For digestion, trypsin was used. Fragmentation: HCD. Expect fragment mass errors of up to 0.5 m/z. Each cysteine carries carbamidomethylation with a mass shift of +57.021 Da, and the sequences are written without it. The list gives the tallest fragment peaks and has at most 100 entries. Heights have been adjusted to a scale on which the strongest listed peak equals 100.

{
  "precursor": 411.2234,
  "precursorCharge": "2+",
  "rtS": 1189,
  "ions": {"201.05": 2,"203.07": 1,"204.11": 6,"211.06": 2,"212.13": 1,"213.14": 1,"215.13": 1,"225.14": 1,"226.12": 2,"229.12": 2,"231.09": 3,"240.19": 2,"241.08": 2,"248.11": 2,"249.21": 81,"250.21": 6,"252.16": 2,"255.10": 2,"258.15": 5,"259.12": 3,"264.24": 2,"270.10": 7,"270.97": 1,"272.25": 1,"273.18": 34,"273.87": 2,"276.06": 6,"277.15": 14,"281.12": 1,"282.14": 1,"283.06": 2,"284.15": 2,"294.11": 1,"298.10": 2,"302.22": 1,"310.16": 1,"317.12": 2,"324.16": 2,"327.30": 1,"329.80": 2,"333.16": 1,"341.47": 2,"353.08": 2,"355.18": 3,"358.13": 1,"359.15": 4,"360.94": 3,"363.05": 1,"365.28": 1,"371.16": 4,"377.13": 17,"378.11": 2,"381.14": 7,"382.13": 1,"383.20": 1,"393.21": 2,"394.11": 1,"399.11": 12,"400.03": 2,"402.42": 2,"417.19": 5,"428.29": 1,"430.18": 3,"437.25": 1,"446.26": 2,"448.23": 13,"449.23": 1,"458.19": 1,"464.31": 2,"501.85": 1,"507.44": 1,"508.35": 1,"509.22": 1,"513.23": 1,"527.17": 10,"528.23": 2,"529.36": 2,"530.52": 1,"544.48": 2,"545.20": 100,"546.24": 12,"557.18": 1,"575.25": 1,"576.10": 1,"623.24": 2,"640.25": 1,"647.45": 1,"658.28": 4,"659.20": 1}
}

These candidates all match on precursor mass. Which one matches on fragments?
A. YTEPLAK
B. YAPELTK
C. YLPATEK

Choice C (YLPATEK). Matched b and y ions: 6 for A, 5 for B and 8 for C.

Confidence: 99%
Peak identities: y2 +EK at 276.06, y3 +T at 377.13, y4 +A at 448.23, y5 +P at 545.20, y5++ at 273.18, y6 +L at 658.28, b2 +YL at 277.15, b5 +PAT at 546.24, y2-H2O at 258.15, y3-H2O at 359.15, y4-H2O at 430.18, y5-H2O at 527.17, a2 at 249.21, a4 at 417.19, y3 M+1 at 378.11, y4 M+1 at 449.23, y6 M+1 at 659.20